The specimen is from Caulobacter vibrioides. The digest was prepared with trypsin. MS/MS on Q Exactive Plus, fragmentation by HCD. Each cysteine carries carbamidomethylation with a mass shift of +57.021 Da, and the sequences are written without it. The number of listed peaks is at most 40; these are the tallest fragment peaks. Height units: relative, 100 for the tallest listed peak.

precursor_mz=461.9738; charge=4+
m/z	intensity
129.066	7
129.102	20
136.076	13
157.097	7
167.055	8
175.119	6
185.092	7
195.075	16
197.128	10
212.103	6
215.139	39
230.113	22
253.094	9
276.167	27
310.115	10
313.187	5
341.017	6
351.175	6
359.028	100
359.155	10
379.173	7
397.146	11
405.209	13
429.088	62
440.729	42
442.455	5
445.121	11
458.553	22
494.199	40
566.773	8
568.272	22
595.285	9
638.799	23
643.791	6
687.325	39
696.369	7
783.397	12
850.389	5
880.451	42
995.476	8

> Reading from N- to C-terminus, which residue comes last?
Arginine (R).

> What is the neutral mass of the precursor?
Using (m/z − 1.00728) × 4, the mass is 1843.866 Da.

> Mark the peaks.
{"175.119": "y1", "276.167": "y2", "405.209": "y3", "568.272": "y4", "696.369": "y5", "783.397": "y6", "880.451": "y7", "440.729": "y7(2+)", "995.476": "y8", "566.773": "y9(2+)", "595.285": "y10(2+)", "638.799": "y11(2+)", "687.325": "y12(2+)", "458.553": "y12(3+)", "230.113": "b2", "359.155": "b3", "212.103": "b2-18", "157.097": "internal PS-28", "185.092": "internal PS", "253.094": "internal HD", "310.115": "internal GHD", "313.187": "internal PSK", "379.173": "internal PSGH", "397.146": "internal SGHD", "494.199": "internal PSGHD", "136.076": "imm. Y"}

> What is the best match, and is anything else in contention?
TQEIPSGHDPSKYETR, 0.99

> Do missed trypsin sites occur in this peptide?
missed=1; after K12.

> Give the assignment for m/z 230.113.
m/z: 230.113 | Ion: b2 | Description: the first 2 residues (TQ), charge 1+

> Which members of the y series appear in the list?
y1, y2, y3, y4, y5, y6, y7, y8, y9, y10, y11 and y12.

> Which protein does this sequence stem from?
Protease II PtrB (ptrB, A0A0H3C724), residues 448 to 463.